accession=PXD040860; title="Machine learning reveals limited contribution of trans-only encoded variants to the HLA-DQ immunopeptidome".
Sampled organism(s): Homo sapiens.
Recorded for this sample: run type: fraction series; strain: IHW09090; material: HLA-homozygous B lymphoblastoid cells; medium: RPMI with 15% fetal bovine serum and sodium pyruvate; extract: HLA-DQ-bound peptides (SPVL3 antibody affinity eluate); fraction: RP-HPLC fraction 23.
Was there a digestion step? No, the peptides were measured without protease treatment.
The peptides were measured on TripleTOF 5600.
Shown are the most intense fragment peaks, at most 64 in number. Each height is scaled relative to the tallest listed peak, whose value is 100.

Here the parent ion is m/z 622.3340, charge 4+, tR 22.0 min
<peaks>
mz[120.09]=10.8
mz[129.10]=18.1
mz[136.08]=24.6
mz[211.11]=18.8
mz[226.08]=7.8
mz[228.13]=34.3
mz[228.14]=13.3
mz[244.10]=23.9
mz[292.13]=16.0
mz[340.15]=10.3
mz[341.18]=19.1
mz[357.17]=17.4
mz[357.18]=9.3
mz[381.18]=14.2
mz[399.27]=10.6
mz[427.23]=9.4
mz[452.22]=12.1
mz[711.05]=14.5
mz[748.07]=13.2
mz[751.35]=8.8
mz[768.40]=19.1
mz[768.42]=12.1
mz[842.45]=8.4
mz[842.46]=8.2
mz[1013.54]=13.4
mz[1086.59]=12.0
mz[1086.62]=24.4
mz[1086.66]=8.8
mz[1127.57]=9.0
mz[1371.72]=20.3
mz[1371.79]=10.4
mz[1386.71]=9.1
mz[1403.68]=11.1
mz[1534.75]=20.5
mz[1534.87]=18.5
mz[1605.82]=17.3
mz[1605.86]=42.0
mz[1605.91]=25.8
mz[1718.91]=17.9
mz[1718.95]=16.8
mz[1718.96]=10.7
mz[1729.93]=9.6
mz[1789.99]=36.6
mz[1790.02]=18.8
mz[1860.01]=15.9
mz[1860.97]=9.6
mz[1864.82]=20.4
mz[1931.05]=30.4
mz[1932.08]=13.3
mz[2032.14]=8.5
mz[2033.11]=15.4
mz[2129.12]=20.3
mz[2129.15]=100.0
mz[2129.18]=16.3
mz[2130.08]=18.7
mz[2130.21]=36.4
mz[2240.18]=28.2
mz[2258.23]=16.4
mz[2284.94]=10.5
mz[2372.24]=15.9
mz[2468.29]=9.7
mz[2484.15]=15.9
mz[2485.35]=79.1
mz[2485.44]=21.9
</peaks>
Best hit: INEPTAAAIAYGLDKREGEKNIL (prob. 90%)
Formula: C109H180N30O36
Monoisotopic mass: 2485.3177 Da
Protein match: Endoplasmic reticulum chaperone BiP (HSPA5, P11021)
Protein positions: 199-221
Taxon: Homo sapiens
Explained peaks:
* 1605.86 = y14
* 1789.99 = y16
* 228.13 = b2
* 136.08 = immonium Y
* 1086.62 = y9
* 768.40 = b8
* 341.18 = internal PTAA
* 211.11 = b2-NH3
* 357.17 = b3
* 1718.95 = y15
* 292.13 = internal AYG
* 2033.11 = y19
* 1932.08 = y18
* 340.15 = b3-NH3
* 751.35 = b8-NH3